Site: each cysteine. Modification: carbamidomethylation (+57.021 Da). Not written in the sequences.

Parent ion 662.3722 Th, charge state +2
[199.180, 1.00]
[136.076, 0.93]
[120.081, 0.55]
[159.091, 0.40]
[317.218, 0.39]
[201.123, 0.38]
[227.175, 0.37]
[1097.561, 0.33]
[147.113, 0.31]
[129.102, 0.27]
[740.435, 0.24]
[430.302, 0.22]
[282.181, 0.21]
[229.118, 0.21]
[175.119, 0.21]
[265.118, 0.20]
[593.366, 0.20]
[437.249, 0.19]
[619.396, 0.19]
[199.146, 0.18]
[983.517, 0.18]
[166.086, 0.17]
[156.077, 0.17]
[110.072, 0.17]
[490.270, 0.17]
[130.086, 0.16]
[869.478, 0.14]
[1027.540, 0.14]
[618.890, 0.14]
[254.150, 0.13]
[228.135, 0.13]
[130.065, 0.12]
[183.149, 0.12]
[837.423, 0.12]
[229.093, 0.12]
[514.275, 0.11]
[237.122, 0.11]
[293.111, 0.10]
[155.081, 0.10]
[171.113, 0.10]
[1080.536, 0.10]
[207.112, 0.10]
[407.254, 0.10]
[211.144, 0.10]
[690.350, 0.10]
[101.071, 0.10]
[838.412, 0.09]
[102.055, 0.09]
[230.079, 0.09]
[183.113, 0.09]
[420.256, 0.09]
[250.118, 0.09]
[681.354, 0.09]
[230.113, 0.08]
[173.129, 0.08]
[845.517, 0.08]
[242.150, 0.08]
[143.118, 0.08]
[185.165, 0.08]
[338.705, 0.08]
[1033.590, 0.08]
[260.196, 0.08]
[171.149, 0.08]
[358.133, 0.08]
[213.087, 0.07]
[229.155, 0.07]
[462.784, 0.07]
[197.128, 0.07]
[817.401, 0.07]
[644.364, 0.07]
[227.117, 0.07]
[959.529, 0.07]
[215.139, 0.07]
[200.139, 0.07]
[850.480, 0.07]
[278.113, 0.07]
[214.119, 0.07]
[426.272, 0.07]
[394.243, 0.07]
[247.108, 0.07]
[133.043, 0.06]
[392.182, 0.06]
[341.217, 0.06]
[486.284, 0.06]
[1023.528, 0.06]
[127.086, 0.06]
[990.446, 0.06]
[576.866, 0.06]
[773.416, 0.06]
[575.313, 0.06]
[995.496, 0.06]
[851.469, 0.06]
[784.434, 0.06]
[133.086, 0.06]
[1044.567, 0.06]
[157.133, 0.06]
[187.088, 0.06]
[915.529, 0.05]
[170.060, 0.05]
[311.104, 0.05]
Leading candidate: LLNNEFYIGLK (99%)
Modifications: none | Mass error: +4.8 ppm | Cleavages seen: 9 of 10 | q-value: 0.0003 | From protein: NADP-dependent malic enzyme 3 (NADP-ME3, Q9XGZ0) | Protein's organism: Arabidopsis thaliana | Precursor neutral mass: 1322.730 Da | Stretches of unproven order: none
Explained peaks: {"102.055": "Imm-E", "120.081": "Imm-F", "129.102": "y1-H2O", "130.086": "y1-NH3", "136.076": "Imm-Y", "147.113": "y1", "199.180": "a2", "227.175": "b2", "260.196": "y2", "317.218": "y3", "341.217": "b3", "358.133": "internal NNE", "430.302": "y4", "437.249": "b4-H2O", "593.366": "y5", "740.435": "y6", "851.469": "y7-H2O", "869.478": "y7", "983.517": "y8", "1080.536": "y9-NH3", "1097.561": "y9"}

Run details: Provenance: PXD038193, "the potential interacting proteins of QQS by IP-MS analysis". Material from Arabidopsis thaliana was analysed. Recorded for this sample: material: anthers; time: flower stage 12-15; genotype: QQS overexpression (35S:QQS-Flag); extract: anti-FLAG immunoprecipitation. Protein cleavage by trypsin. Acquisition details: instrument LTQ, fragmentation HCD.